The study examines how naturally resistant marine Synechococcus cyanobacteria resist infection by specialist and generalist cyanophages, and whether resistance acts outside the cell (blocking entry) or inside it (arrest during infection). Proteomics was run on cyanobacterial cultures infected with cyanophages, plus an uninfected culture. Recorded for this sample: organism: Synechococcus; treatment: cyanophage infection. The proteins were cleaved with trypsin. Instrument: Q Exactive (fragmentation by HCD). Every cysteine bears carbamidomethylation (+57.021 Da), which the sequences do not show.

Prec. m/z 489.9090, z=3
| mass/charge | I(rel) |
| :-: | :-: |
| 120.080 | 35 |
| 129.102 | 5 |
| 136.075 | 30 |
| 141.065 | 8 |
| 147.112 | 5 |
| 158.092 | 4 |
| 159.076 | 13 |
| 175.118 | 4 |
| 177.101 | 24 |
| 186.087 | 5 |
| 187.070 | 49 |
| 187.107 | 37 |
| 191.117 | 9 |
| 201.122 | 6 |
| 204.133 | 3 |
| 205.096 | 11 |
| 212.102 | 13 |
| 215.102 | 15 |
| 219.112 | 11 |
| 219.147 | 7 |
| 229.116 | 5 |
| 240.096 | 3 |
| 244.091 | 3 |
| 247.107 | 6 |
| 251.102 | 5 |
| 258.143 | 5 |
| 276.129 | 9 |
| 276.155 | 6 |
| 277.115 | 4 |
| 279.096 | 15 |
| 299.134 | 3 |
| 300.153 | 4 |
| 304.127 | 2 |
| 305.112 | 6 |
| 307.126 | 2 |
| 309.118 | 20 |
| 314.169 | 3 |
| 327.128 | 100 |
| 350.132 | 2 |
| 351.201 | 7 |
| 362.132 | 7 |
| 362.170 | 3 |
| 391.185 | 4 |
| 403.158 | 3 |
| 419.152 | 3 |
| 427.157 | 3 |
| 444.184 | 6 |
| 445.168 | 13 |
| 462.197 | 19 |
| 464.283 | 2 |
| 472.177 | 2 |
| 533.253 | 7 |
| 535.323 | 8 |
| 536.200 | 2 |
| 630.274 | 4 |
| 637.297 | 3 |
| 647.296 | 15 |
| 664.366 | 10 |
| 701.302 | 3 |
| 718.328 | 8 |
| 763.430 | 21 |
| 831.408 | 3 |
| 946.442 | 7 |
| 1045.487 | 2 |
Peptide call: GFAFVDLANAADEK (confidence 99%)
Mods: none; Calculated monoisotopic mass: 1466.7042 Da; Precursor mass error: +0.7 ppm; Matched intensity: 24%; Bonds covered: 10 of 13; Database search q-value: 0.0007; Order not shown by the fragments: G1-F2, F4-V5
Marked peaks: imm(F) (120.080), a2 (177.101), y6 (647.296), b2 (205.096), b3 (276.129), y7 (718.328), y9 (946.442), y5 (533.253), y2 (276.155), y1-H2O (129.102), y2-H2O (258.143), y1 (147.112), y3 (391.185), y6-NH3 (630.274), DLA internal (300.153), y7-NH3 (701.302), FVD internal (362.170), b6 (637.297), y8 (831.408)